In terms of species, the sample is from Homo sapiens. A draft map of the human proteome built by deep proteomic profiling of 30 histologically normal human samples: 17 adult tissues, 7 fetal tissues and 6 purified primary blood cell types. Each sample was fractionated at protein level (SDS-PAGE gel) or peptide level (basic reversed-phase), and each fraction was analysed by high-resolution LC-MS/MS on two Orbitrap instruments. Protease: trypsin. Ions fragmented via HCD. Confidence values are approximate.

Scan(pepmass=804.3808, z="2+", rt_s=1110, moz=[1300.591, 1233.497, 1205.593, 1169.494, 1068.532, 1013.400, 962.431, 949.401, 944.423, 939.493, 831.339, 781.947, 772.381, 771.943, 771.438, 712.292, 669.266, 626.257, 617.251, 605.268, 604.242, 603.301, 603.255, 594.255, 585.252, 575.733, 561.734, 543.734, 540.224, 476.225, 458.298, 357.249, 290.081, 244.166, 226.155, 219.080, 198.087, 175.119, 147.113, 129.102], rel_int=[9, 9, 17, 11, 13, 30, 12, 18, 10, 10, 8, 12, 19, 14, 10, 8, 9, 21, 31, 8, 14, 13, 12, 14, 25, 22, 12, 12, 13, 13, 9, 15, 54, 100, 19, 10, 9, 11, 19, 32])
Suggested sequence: [+43.0058]-N[+0.9840]MIHETNEHTLPK
Confidence in the match: almost certain
Also possible: nothing close
Mods: carbamylation on the N-terminus and deamidation on N1; Molecular formula: C67H106N20O24S; Mass error: +3.8 ppm; Share of listed intensity explained: 62%; Cleavages seen: 9 of 12; Protein's organism: Homo sapiens; Residues whose order the peaks leave open: N1-M2, T6-E8
Ion assignments: y2 (244.166), b2 (290.081), y1-H2O (129.102), b10-H2O++ (617.251), b8 (1013.400), b9++ (575.733), b10++ (626.257), y2-H2O (226.155), y1 (147.113), y10 (1205.593), y3 (357.249), b4 (540.224), y9 (1068.532), y10++ (603.301), y8 (939.493), y4 (458.298), b5 (669.266), b10-H2O (1233.497)